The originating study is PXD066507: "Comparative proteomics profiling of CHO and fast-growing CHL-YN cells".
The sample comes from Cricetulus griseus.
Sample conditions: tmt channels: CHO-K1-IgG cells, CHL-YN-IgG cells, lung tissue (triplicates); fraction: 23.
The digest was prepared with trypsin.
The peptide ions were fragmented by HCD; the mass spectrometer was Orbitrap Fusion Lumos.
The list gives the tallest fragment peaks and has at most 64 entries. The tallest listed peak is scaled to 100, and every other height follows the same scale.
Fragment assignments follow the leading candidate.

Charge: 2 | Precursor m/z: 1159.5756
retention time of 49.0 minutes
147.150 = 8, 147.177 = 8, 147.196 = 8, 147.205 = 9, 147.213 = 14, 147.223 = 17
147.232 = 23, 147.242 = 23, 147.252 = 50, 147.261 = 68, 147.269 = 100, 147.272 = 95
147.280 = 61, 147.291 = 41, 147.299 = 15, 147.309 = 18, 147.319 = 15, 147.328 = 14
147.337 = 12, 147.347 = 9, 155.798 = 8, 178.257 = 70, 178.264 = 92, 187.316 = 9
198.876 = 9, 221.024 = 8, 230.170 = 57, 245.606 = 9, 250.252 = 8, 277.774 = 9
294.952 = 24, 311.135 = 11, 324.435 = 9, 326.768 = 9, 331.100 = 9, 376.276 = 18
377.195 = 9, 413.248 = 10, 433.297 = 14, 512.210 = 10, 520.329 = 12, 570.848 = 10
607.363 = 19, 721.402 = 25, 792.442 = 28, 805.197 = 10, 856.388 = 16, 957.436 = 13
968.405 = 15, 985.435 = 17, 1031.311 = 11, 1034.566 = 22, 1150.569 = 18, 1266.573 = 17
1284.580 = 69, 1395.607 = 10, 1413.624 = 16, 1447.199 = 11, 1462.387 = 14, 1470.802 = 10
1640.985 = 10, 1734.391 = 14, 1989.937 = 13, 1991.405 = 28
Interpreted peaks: 230.170 tag ion | 311.135 b3-17 | 376.276 y1 | 433.297 y2 | 520.329 y3 | 607.363 y4 | 721.402 y5 | 792.442 y6 | 856.388 b7 | 957.436 a8 | 968.405 b8-17 | 985.435 b8 | 1034.566 y8 | 1150.569 precursor-18^2 | 1266.573 b11-18 | 1284.580 b11 | 1395.607 b12-18 | 1413.624 b12
Peptide: QAQQERDELADEIANSSGK(tmt)
Chance of being right: 0.99
Runners-up: nothing close
Precursor mass error: +0.8 ppm
Bonds covered: 10 of 18
Stretches of unproven order: Q1-D7, L9-D11